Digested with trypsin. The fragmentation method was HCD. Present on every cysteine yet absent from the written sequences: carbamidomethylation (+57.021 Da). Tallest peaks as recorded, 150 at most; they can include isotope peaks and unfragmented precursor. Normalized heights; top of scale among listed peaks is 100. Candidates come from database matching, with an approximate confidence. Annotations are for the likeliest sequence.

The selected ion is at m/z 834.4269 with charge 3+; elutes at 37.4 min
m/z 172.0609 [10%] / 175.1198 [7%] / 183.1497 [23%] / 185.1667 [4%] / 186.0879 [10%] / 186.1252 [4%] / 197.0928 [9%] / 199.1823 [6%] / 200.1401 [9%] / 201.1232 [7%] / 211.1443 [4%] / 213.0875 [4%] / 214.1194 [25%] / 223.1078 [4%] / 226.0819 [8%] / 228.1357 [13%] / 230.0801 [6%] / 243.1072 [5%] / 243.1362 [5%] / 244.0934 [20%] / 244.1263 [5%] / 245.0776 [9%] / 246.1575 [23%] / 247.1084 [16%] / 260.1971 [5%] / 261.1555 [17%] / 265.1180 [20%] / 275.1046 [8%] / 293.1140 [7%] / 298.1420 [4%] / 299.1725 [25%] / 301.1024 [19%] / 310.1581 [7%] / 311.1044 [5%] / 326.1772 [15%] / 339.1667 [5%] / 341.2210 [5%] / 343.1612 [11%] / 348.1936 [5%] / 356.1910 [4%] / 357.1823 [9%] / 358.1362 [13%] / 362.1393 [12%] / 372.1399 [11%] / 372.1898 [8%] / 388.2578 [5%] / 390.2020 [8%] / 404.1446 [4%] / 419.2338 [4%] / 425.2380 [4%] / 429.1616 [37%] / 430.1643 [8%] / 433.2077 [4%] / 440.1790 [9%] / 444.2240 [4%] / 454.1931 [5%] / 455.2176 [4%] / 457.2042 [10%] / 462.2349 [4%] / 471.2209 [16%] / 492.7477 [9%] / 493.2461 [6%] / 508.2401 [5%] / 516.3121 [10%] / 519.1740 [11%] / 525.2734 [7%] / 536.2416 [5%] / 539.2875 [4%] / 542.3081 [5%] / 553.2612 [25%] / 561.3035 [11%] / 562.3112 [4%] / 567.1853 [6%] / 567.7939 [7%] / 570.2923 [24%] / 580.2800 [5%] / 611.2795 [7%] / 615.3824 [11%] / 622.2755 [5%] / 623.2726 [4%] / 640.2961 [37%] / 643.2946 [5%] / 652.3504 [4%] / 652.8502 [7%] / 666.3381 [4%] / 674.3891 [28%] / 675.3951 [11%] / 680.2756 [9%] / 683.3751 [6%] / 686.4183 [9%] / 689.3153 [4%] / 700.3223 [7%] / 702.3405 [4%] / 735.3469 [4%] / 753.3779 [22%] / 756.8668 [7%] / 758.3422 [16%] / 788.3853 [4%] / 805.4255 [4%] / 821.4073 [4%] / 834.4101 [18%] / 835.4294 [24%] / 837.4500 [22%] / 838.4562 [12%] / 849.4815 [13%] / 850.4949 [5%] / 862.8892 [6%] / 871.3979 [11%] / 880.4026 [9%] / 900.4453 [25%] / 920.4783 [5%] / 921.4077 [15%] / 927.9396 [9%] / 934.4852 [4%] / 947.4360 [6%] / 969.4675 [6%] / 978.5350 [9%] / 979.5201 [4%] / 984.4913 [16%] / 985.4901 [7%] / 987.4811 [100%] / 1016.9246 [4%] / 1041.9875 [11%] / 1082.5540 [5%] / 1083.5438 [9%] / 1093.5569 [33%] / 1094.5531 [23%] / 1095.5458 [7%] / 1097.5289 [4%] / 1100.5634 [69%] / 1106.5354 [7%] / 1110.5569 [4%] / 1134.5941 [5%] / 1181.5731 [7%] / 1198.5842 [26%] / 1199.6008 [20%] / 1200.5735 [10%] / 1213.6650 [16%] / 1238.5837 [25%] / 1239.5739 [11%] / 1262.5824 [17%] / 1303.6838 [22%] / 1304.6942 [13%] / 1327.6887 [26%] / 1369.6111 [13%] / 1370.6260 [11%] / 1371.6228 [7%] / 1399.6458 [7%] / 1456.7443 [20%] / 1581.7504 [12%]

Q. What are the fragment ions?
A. 260.1971 -> y2 +LK | 388.2578 -> y3 +Q | 516.3121 -> y4 +Q | 615.3824 -> y5 +V | 686.4183 -> y6 +A | 849.4815 -> y7 +Y | 425.2380 -> y7++ | 978.5350 -> y8 +E | 1093.5569 -> y9 +D | 1303.6838 -> y11 +PI | 652.3504 -> y11++ | 186.1252 -> b2 +KG | 462.2349 -> b4 +FE | 561.3035 -> b5 +V | 674.3891 -> b6 +I | 837.4500 -> b7 +Y | 419.2338 -> b7++ | 984.4913 -> b8 +M[+15.9949] | 492.7477 -> b8++ | 1083.5438 -> b9 +V | 1198.5842 -> b10 +D | 444.2240 -> b4-H2O | 223.1078 -> b4-NH3++ | 1181.5731 -> b10-NH3 | 753.3779 -> b13-H2O++ | 493.2461 -> b8++ isotope | 562.3112 -> b5 isotope | 652.8502 -> y11++ isotope | 675.3951 -> b6 isotope | 838.4562 -> b7 isotope | 985.4901 -> b8 isotope | 1094.5531 -> y9 isotope | 1304.6942 -> y11 isotope

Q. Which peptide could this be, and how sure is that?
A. KGFEVIYM[+15.9949]VDPIDEYAVQQLK [99%]
Probably mixed in: EYEDIINDLHNNLYFSYDAR (3+, m/z 835.39): 175.1198 -> y1 | 246.1575 -> y2 | 293.1140 -> b2 | 611.2795 -> y5 | 758.3422 -> y6 | 921.4077 -> y7 | 1262.5824 -> y10 | 1399.6458 -> y11